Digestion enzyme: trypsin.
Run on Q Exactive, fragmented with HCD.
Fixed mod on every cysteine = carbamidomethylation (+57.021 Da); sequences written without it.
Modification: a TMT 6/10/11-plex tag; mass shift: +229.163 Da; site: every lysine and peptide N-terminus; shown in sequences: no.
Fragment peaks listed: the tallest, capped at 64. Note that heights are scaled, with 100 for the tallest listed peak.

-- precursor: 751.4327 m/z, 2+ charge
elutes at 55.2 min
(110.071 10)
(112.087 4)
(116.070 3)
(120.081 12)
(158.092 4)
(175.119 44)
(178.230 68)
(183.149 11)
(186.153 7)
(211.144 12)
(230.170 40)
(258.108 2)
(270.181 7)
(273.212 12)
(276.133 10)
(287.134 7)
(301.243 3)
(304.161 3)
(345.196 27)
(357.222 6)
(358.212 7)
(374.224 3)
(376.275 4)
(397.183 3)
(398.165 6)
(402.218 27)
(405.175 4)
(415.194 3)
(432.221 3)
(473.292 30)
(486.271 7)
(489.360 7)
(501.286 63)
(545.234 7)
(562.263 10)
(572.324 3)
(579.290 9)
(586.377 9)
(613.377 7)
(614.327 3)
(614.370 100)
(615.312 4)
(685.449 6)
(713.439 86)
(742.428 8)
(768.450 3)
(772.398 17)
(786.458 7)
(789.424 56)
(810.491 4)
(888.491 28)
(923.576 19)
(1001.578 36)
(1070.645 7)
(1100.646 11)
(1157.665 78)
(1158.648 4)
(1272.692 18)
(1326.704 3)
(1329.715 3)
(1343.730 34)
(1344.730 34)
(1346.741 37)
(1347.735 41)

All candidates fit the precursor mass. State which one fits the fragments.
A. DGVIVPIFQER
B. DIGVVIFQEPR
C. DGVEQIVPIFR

A = DGVIVPIFQER. Matched b and y ion counts: 17 for A, 7 for B and 7 for C.

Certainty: confident, 99%
Identified fragments: {"112.087": "imm. R-NH3", "120.081": "imm. F", "158.092": "y1-NH3", "175.119": "y1", "183.149": "internal-PI-CO", "211.144": "internal-PI", "230.170": "cleaved tag", "258.108": "internal-QE", "270.181": "internal-GVI", "276.133": "internal-FQ", "287.134": "y2-NH3", "304.161": "y2", "345.196": "b1", "358.212": "internal-PIF", "374.224": "a2", "402.218": "b2", "405.175": "internal-FQE", "415.194": "y3-NH3", "432.221": "y3", "473.292": "a3", "486.271": "internal-PIFQ", "501.286": "b3", "562.263": "y4-NH3", "579.290": "y4", "586.377": "a4", "614.370": "b4", "615.312": "internal-PIFQE", "713.439": "b5", "742.428": "prec-H2O++", "772.398": "y6-NH3", "789.424": "y6", "810.491": "b6", "888.491": "y7", "923.576": "b7", "1001.578": "y8", "1070.645": "b8", "1100.646": "y9", "1157.665": "y10"}